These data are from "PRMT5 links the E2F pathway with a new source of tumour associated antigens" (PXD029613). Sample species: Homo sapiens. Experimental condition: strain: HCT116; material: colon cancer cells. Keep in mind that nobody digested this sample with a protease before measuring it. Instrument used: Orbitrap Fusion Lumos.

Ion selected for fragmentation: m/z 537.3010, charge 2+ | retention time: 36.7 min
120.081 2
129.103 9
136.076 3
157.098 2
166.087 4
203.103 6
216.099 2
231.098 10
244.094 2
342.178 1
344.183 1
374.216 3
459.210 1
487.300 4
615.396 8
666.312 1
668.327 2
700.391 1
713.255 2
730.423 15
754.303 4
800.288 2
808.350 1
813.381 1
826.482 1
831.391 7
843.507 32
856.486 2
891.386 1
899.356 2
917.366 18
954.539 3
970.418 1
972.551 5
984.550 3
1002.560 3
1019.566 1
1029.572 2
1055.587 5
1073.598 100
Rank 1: TELDKIRQA (secure, 99%)
Mods: none
Molecular formula: C45H80N14O16
Monoisotopic mass: 1072.5877 Da
Explained intensity: 71%
Bond coverage: 8 of 8
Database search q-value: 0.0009
From protein: Cytoplasmic dynein 1 heavy chain 1 (DYNC1H1, Q14204)
Residues: 348-356
Ion assignments:
374.22,y3
487.30,y4
615.40,y5
730.42,y6
843.51,y7
972.55,y8
231.10,b2
344.18,b3
459.21,b4
700.39,b6
856.49,b7
984.55,b8
826.48,y7-NH3
954.54,y8-H2O
203.10,a2
1073.60,precursor